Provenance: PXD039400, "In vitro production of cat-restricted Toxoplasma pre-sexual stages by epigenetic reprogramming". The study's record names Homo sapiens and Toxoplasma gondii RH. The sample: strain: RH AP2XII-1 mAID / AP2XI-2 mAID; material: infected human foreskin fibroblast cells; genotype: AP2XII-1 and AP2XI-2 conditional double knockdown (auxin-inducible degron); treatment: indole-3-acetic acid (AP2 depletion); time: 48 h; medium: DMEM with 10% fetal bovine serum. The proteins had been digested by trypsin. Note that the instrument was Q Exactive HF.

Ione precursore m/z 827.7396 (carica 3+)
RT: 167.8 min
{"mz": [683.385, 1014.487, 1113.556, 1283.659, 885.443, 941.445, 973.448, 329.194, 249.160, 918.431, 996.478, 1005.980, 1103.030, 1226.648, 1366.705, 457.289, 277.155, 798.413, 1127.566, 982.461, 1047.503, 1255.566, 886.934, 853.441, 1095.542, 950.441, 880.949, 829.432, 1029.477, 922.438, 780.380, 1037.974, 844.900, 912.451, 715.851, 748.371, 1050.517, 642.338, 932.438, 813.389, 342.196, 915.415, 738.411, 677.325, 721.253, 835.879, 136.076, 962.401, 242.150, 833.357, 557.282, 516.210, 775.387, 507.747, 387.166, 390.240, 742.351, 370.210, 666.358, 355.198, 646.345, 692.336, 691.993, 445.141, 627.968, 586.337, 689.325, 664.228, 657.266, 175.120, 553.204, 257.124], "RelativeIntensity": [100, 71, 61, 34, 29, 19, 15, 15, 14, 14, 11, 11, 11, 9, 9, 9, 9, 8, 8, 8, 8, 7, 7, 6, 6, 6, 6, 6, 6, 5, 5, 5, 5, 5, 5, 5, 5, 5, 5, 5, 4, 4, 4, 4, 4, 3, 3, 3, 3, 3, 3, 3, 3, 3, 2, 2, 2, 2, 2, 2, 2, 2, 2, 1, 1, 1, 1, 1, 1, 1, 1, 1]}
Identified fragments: 175.12 is y1 | 329.19 is y3 | 457.29 is y4 | 586.34 is y5 | 683.39 is y6 | 342.20 is y6^2+ | 798.41 is y7 | 885.44 is y8 | 1014.49 is y9 | 507.75 is y9^2+ | 1113.56 is y10 | 557.28 is y10^2+ | 1226.65 is y11 | 1283.66 is y12 | 642.34 is y12^2+ | 715.85 is y13^2+ | 780.38 is y14^2+ | 844.90 is y15^2+ | 918.43 is y16^2+ | 982.46 is y17^2+ | 1103.03 is y19^2+ | 277.16 is b2 | 390.24 is b3 | 1255.57 is b10 | 666.36 is y6-NH3 | 996.48 is y9-H2O | 1095.54 is y10-H2O | 1366.71 is y13-CH4SO | 748.37 is y14-CH4SO^2+ | 973.45 is y17-H2O^2+ | 1037.97 is y18-NH3^2+ | 249.16 is a2 | 242.15 is int(LQ) | 257.12 is int(QQ) | 355.20 is int(PEK) | 370.21 is int(LQQ) | 136.08 is imm Y
Call: YILQQFEEM(+15.99)GLVESDPEKPGR (confident, 99%)
Intensity explained: 76%; Bond coverage: 18 of 20; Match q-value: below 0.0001; Residues whose order the peaks leave open: Y1-I2, P19-G20